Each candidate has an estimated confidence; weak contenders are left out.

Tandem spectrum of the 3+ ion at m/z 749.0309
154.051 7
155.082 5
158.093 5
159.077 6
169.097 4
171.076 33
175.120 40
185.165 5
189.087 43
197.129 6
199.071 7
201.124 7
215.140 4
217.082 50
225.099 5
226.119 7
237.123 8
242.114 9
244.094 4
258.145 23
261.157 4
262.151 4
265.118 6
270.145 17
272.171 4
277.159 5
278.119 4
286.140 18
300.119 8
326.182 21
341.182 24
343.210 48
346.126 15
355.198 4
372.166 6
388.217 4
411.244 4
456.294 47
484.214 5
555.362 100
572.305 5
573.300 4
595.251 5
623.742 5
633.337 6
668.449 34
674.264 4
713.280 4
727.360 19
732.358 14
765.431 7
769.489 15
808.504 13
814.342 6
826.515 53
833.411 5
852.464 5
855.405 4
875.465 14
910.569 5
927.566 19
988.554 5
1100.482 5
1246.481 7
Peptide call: SEESTASHSSQDATGTIVLPAR picked at isotope +1, 90%
Share of listed intensity explained: 63%; Backbone bonds with an ion: 11 of 21
Peak annotations:
154.051 7 ?
155.082 5 ?
158.093 5 y(1)-NH3
159.077 6 internal AS
169.097 4 internal PA
171.076 33 ?
175.120 40 y(1)
185.165 5 ?
189.087 43 a(2)
197.129 6 internal TI-H2O
199.071 7 b(2)-H2O
201.124 7 ?
215.140 4 internal TI
217.082 50 b(2)
225.099 5 internal SH
226.119 7 ?
237.123 8 ?
242.114 9 ?
244.094 4 internal QD
258.145 23 ?
261.157 4 ?
262.151 4 ?
265.118 6 ?
270.145 17 ?
272.171 4 ?
277.159 5 ?
278.119 4 ?
286.140 18 ?
300.119 8 ?
326.182 21 y(3)-NH3
341.182 24 ?
343.210 48 y(3)
346.126 15 b(3)
355.198 4 ?
372.166 6 ?
388.217 4 ?
411.244 4 ?
456.294 47 y(4)
484.214 5 ?
555.362 100 y(5)
572.305 5 ?
573.300 4 ?
595.251 5 ?
623.742 5 b(12) 2+
633.337 6 ?
668.449 34 y(6)
674.264 4 b(7)-H2O
713.280 4 ?
727.360 19 ?
732.358 14 ?
765.431 7 ?
769.489 15 y(7)
808.504 13 y(8)-H2O
814.342 6 ?
826.515 53 y(8)
833.411 5 ?
852.464 5 ?
855.405 4 ?
875.465 14 ?
910.569 5 ?
927.566 19 y(9)
988.554 5 ?
1100.482 5 ?
1246.481 7 b(12)

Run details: The sample is from Homo sapiens. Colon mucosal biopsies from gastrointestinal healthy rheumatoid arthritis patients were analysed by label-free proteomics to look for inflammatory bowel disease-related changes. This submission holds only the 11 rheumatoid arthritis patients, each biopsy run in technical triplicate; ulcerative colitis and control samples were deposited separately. Recorded for this sample: material: colon mucosa biopsy; clinical group: rheumatoid arthritis, gastrointestinal healthy; method: label-free LC-MS/MS, Q Exactive Plus, positive DDA. Proteins were proteolysed with trypsin. Fragmentation type: HCD.